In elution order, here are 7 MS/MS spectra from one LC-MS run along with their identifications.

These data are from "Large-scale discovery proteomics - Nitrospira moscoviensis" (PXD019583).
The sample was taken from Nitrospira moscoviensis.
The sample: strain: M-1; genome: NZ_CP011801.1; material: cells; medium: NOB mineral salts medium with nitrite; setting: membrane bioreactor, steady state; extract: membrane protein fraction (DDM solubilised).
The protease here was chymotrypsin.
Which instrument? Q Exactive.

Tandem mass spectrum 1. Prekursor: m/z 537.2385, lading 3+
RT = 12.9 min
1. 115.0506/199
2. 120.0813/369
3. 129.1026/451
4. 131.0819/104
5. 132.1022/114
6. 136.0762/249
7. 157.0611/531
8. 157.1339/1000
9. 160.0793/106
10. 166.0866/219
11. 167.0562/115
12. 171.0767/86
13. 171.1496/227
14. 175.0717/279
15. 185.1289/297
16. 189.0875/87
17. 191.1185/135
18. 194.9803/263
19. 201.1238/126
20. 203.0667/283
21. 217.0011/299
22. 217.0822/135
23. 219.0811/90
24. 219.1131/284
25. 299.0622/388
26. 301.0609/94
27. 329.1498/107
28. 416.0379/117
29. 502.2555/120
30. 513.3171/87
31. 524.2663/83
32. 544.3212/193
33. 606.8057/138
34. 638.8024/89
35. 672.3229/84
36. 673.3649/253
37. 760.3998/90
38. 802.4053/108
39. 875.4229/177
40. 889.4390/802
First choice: SDMTGDKRM[Oxidation]KDYF - 99%
Mass error: +1.5 ppm | Matched intensity: 21%
Identified fragments:
y1	166.0866
y2	329.1498
y7²⁺	502.2555
y10²⁺	638.8024
b2	203.0667
y10-CH4SO²⁺	606.8057
a2	175.0717
immonium F	120.0813
immonium Y	136.0762
Further peaks fit a co-eluting peptide: AISEEGRQAL (2+, m/z 537.28): y1 132.1022, b2 185.1289, y5 544.3212, y6 673.3649, y7 802.4053, y8 889.4390

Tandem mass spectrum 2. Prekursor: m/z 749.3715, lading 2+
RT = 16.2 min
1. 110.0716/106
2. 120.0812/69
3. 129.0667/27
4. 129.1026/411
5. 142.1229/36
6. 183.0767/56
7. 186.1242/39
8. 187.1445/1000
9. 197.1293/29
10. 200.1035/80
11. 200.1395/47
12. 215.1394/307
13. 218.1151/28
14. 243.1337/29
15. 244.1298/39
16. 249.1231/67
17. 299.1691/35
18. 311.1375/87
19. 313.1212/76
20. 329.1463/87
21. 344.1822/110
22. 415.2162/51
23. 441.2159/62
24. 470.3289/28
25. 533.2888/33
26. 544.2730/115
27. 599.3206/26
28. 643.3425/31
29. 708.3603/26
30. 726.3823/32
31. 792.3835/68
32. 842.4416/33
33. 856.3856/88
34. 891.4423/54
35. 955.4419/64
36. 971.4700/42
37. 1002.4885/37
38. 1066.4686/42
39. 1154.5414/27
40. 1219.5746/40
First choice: TIEAQVGKDDKM[Oxidation]F - 99%
Mass error: +6.9 ppm | Matched intensity: 65%
Identified fragments:
y2	313.1212
y3	441.2159
y7	856.3856
y8	955.4419
y10	1154.5414
b2	215.1394
b3	344.1822
b4	415.2162
y2-CH4SO	249.1231
y7-CH4SO	792.3835
y9-NH3	1066.4686
b2-H2O	197.1293
a2	187.1445
int. GK	186.1242
int. AQ	200.1035
int. IE	243.1337
int. KD	244.1298
int. AQV	299.1691
int. EAQ	329.1463
immonium F	120.0812

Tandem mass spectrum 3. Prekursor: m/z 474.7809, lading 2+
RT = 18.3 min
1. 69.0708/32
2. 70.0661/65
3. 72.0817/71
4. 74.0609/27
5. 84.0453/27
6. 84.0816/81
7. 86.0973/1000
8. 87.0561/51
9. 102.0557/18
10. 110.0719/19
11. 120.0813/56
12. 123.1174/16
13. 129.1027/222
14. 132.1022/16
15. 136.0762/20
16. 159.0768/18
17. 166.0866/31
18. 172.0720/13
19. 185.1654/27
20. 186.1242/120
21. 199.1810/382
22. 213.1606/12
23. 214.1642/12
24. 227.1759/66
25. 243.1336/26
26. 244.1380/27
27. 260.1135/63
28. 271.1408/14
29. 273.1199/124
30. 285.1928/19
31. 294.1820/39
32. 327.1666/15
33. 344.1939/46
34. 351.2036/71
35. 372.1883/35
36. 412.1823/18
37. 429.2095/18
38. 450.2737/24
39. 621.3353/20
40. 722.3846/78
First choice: IITGNVGKF - 99%
Mass error: +3.4 ppm | Matched intensity: 77%
Identified fragments:
y1	166.0866
y2	294.1820
y3	351.2036
y4	450.2737
y6	621.3353
y7	722.3846
b2	227.1759
a2	199.1810
int. TG	159.0768
int. GN	172.0720
int. GK	186.1242
int. GNV	271.1408
int. TGN	273.1199
int. VGK	285.1928
int. TGNV	372.1883
immonium V	72.0817
immonium T	74.0609
immonium K-NH3	84.0816
immonium L/I	86.0973
immonium N	87.0561
immonium F	120.0813

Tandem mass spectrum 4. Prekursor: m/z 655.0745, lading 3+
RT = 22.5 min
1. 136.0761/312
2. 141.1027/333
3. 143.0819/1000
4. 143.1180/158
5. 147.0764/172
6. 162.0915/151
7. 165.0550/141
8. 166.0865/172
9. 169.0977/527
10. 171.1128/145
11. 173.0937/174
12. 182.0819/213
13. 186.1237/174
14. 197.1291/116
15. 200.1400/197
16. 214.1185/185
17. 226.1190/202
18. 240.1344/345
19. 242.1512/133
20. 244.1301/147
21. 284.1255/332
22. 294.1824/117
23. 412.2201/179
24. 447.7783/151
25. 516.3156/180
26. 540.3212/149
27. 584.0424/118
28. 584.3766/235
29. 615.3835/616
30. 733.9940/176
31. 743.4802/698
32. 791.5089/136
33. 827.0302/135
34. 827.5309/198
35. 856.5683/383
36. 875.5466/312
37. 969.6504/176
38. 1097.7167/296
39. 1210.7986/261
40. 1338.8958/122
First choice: AAAPADKKIQIIKVVREL - 99%
Mass error: +1.4 ppm | Matched intensity: 74%
Identified fragments:
y4	516.3156
y5	615.3835
y6	743.4802
y7	856.5683
y8	969.6504
y9	1097.7167
y10	1210.7986
y11	1338.8958
y12²⁺	733.9940
y13²⁺	791.5089
y14²⁺	827.0302
y15²⁺	875.5466
y15³⁺	584.0424
b2	143.0819
b3	214.1185
a3	186.1237
int. AP-CO	141.1027
int. AP	169.0977
int. AAP	240.1344
int. IQ	242.1512
int. DK	244.1301
int. PAD	284.1255
int. PADK	412.2201
y15³⁺ isotope	584.3766
y14²⁺ isotope	827.5309

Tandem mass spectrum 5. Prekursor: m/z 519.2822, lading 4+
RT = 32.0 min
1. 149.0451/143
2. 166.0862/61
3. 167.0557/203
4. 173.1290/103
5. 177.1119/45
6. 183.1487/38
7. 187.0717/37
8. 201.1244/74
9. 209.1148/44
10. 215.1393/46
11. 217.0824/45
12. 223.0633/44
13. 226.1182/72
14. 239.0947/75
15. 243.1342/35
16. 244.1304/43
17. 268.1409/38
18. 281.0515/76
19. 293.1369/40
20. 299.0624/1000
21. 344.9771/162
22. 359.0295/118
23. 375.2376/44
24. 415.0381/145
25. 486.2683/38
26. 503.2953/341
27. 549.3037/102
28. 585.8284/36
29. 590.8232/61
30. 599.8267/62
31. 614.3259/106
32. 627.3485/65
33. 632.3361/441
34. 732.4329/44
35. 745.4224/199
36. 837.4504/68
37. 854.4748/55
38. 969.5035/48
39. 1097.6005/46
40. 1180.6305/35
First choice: KDGIDRLIADTMIEQRSL - 90%
Mass error: +5.2 ppm | Matched intensity: 37%
Identified fragments:
y3	375.2376
y4	503.2953
y5	632.3361
y6	745.4224
b2	244.1304
b10	1097.6005
b10²⁺	549.3037
b11²⁺	599.8267
y2-H2O	201.1244
y4-NH3	486.2683
y5-H2O	614.3259
b2-H2O	226.1182
b11-H2O	1180.6305
b11-H2O²⁺	590.8232

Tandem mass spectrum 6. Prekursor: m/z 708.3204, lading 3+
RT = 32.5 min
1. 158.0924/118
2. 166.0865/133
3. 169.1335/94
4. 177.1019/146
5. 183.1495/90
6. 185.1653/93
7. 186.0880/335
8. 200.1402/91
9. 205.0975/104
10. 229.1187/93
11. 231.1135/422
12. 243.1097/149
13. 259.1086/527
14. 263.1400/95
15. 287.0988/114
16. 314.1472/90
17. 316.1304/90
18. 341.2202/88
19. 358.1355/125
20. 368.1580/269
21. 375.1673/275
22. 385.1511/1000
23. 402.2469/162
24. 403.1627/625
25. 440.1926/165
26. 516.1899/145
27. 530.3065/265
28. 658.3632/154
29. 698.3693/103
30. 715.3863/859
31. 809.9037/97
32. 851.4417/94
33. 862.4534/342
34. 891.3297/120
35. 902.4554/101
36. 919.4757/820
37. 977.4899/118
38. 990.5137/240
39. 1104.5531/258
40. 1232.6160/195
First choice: [Gln->pyro-Glu]-QFGSMGDNAGANAGFGQQRNL - 99%
Mass error: +5.0 ppm | Matched intensity: 84%
Identified fragments:
y3	402.2469
y4	530.3065
y5	658.3632
y6	715.3863
y7	862.4534
y8	919.4757
y9	990.5137
y10	1104.5531
y12	1232.6160
b2	259.1086
b3	316.1304
b4	403.1627
b9	891.3297
y2-NH3	229.1187
y8-NH3	902.4554
b4-H2O	385.1511
b5-H2O	516.1899
a2	231.1135
a4	375.1673
int. NA-CO	158.0924
int. FG-CO	177.1019
int. NA	186.0880
int. FG	205.0975
int. NAG	243.1097
int. GDN	287.0988
int. GQQ	314.1472
int. GDNA	358.1355

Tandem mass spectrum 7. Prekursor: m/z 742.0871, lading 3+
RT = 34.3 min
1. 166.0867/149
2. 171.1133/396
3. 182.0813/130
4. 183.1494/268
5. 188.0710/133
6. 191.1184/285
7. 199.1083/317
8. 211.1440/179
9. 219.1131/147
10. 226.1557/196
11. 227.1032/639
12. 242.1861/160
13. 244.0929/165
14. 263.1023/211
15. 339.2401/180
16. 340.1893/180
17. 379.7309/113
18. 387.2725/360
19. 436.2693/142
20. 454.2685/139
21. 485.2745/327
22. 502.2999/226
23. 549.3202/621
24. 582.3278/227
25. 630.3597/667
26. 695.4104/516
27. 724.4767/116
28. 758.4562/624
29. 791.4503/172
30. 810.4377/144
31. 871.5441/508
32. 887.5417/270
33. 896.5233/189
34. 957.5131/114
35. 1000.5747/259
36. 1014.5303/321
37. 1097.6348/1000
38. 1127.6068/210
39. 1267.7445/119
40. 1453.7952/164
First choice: GIFDPLKDAGLPELKQDRVL - 99%
Mass error: +5.9 ppm | Matched intensity: 82%
Identified fragments:
y3	387.2725
y4	502.2999
y5	630.3597
y6	758.4562
y6²⁺	379.7309
y7	871.5441
y7²⁺	436.2693
y8	1000.5747
y9	1097.6348
y9²⁺	549.3202
y11	1267.7445
y13	1453.7952
y14²⁺	791.4503
y16²⁺	896.5233
b2	171.1133
b9	957.5131
b10	1014.5303
b11	1127.6068
y4-NH3	485.2745
int. PL-CO	183.1494
int. PE-CO	199.1083
int. PL	211.1440
int. PE	227.1032
int. LK	242.1861
int. QD	244.0929
int. FD	263.1023
int. PLK	339.2401
int. LPE	340.1893
int. DPLK	454.2685
int. PLKDAG	582.3278